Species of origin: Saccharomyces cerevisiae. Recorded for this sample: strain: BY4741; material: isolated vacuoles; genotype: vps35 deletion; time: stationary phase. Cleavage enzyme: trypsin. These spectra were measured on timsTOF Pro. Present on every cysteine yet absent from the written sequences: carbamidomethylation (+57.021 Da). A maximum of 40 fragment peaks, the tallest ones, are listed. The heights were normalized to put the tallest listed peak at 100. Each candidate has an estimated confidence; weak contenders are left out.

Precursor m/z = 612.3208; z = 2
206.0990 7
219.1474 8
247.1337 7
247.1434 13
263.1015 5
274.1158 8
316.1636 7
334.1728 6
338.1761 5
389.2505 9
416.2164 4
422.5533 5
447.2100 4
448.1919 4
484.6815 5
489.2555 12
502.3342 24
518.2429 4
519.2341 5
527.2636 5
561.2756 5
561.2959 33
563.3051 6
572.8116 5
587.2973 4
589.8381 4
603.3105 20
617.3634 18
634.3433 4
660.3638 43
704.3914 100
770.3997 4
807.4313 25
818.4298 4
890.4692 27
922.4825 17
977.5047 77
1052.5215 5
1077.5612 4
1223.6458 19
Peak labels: 389.25 y3 +TLR; 502.33 y4 +I; 617.36 y5 +D; 704.39 y6 +S; 890.47 y7 +W; 977.50 y8 +S; 489.26 y8^2; 247.14 b2 +FV; 334.17 b3 +S; 316.16 b3-H2O; 219.15 a2; 1223.65 p; 274.12 int SW
Plausible peptides:
1. FVSWSDITLR | 0.99
PTMs: none | Molecular formula: C57H86N14O16 | Monoisotopic mass: 1222.6346 Da | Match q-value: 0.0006 | Protein: Vacuolar protein sorting-associated protein 8 (VPS8, P39702)